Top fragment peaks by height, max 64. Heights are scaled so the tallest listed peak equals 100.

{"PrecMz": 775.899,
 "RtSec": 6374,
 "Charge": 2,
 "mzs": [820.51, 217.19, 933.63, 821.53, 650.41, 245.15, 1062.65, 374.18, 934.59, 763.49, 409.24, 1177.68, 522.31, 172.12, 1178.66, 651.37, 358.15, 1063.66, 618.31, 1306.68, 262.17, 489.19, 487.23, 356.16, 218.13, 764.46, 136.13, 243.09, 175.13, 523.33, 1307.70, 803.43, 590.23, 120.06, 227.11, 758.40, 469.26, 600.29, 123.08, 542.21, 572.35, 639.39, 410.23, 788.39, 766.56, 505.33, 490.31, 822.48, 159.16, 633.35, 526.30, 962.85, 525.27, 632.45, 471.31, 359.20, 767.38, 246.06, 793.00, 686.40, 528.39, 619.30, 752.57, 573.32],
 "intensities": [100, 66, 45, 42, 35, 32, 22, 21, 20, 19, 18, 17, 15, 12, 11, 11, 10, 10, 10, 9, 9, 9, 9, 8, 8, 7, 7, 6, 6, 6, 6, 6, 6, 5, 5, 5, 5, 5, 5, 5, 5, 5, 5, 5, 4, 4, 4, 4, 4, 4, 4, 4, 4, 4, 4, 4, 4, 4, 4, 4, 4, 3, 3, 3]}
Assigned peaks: 120.06 = immonium F | 175.13 = y1 | 217.19 = a2 | 227.11 = b2-H2O | 245.15 = b2 | 262.17 = y2 | 356.16 = b3-H2O | 374.18 = b3 | 409.24 = y3 | 410.23 = y3 M+1 | 471.31 = b4-H2O | 489.19 = b4 | 505.33 = y4-NH3 | 522.31 = y4 | 523.33 = y4 M+1 | 590.23 = a5 | 600.29 = b5-H2O | 618.31 = b5 | 619.30 = b5 M+1 | 632.45 = y5-H2O | 633.35 = y5-NH3 | 650.41 = y5 | 651.37 = y5 M+1 | 763.49 = y6 | 764.46 = y6 M+1 | 788.39 = b7 | 803.43 = y7-NH3 | 820.51 = y7 | 821.53 = y7 M+1 | 933.63 = y8 | 934.59 = y8 M+1 | 1062.65 = y9 | 1063.66 = y9 M+1 | 1177.68 = y10 | 1178.66 = y10 M+1 | 1306.68 = y11 | 1307.70 = y11 M+1
Interpretation: MLEDELGIQIFSR
Est. probability: 0.99
Formula: C68H111N17O22S; Intensity explained: 82%; Bonds covered: 11 of 12; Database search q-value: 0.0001; Residues whose order the peaks leave open: M1-L2

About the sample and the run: Enzyme used for proteolysis: trypsin. Spectra from Orbitrap Fusion, fragmentation method HCD. Fragment masses are of low resolution, good to about 0.5 m/z.